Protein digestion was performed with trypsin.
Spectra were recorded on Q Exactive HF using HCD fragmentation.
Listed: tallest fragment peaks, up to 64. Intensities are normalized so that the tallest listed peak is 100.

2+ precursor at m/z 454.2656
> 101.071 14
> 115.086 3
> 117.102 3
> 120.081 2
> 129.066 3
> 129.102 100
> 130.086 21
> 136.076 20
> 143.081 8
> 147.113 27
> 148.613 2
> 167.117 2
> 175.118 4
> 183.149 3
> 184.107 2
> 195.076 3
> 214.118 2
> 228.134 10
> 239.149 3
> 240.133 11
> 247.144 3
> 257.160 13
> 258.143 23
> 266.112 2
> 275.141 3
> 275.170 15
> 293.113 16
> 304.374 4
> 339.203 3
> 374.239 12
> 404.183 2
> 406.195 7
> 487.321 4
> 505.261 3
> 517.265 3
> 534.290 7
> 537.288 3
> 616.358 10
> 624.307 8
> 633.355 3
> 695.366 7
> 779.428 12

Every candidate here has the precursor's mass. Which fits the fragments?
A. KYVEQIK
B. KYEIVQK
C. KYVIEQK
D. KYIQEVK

B, which is KYEIVQK. Series b and y, matched ions: 3 for A, 8 for B, 5 for C and 3 for D.

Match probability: 0.99
Ion assignments:
- 129.102: y1-H2O
- 147.113: y1
- 258.143: y2-NH3
- 130.086: y1-NH3
- 136.076: immonium Y
- 293.113: internal YE
- 275.170: y2
- 101.071: immonium Q
- 257.160: y2-H2O
- 374.239: y3
- 779.428: y6
- 616.358: y5
- 228.134: internal VQ
- 534.290: b4
- 406.195: internal YEI
- 487.321: y4
- 633.355: b5
- 505.261: internal YEIV
- 517.265: b4-NH3
- 275.141: b2-NH3
- 404.183: b3-NH3